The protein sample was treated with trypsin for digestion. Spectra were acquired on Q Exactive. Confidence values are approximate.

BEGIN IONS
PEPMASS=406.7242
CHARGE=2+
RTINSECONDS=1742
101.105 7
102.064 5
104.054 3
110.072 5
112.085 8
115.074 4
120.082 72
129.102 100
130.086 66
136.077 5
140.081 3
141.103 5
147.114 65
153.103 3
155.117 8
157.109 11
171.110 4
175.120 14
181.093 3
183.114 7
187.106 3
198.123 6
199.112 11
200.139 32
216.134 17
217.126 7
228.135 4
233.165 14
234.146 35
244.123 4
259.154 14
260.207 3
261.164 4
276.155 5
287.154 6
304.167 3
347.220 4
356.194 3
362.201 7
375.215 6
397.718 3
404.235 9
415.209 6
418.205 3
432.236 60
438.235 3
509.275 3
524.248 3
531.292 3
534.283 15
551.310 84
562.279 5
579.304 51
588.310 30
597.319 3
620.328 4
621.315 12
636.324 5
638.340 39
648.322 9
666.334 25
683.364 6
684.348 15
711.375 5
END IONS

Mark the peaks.
* 147.114 = y1
* 234.146 = y2
* 438.235 = y4
* 509.275 = y5
* 375.215 = b3
* 432.236 = b4
* 579.304 = b5
* 666.334 = b6
* 129.102 = y1-H2O
* 130.086 = y1-NH3
* 216.134 = y2-H2O
* 638.340 = y6-H2O
* 287.154 = b2-NH3
* 415.209 = b4-NH3
* 562.279 = b5-NH3
* 648.322 = b6-H2O
* 347.220 = a3
* 551.310 = a5
* 397.718 = precursor-H2O 2+
* 120.082 = immonium F

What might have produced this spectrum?
RFAGFSK
Assignment confidence: secure, 98%

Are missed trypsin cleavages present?
1 missed: after R1.

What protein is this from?
Large ribosomal subunit protein uL18 C-terminal eukaryotes domain-containing protein (KY290_036731, A0ABQ7TTK7), residues 206 to 212 (not unique: other genes encoding it, 3).

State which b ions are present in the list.
b3, b4, b5 and b6.

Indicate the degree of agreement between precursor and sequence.
The calculated m/z equals 406.7243; accordingly, the error equals -0.3 ppm.